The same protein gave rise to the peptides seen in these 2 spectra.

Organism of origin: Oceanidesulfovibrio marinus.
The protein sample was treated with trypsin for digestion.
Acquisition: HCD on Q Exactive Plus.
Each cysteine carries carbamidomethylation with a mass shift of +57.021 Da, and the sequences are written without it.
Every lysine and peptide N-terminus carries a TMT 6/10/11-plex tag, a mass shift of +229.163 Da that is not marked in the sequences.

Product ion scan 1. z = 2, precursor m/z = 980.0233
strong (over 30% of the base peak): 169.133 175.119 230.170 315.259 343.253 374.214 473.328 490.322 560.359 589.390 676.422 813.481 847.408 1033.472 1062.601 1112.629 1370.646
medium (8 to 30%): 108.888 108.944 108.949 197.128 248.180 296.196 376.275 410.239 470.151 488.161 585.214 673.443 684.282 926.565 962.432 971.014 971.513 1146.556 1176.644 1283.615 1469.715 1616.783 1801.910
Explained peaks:
y1 +R 175.119
y4 +GAA 374.214
y8 847.408
y9 +D 962.432
y10 +A 1033.472
y11 +I 1146.556
y12 +H 1283.615
y13 +S 1370.646
y14 +V 1469.715
y15 +F 1616.783
b1 +L 343.253
b2 +F 490.322
b3 +V 589.390
b4 +S 676.422
b5 +H 813.481
b6 +I 926.565
b8 +AD 1112.629
a1 315.259
p-H2O++ 971.014
p-NH3++ 971.513
intact tag 230.170
Likeliest peptide: LFVSHIADACLEGAAR - high

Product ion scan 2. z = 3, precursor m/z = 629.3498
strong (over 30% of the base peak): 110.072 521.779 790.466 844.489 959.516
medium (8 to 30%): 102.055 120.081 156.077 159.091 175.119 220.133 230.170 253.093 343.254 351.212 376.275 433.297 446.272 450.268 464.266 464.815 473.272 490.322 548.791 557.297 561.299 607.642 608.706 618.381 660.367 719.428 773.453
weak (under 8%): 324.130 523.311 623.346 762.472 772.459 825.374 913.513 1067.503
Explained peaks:
y1 +R 175.119
y4 +TVA 446.272
y5 +D 561.299
y6 +V 660.367
y7 +I 773.453
y8 +A 844.489
y9 +D 959.516
y10++ +H 548.791
b1 +L 343.254
b2 +F 490.322
b3 +Q 618.381
b4 +T 719.428
b5 +A 790.466
b6++ +H 464.266
b7++ +D 521.779
b8++ +A 557.297
b5-H2O 772.459
a5 762.472
p-H2O+++ 623.346
internal HD 253.093
internal AHD 324.130
H immonium 110.072
F immonium 120.081
intact tag 230.170
Likeliest peptide: LFQTAHDAIVDTVAR - high

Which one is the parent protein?
Small ribosomal subunit protein uS2 (rpsB, A0A6P1ZKW0).

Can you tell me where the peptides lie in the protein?
LFQTAHDAIVDTVAR (49-63), LFVSHIADACLEGAAR (212-227).

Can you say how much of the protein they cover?
Of 313 residues, they cover 31 (10%).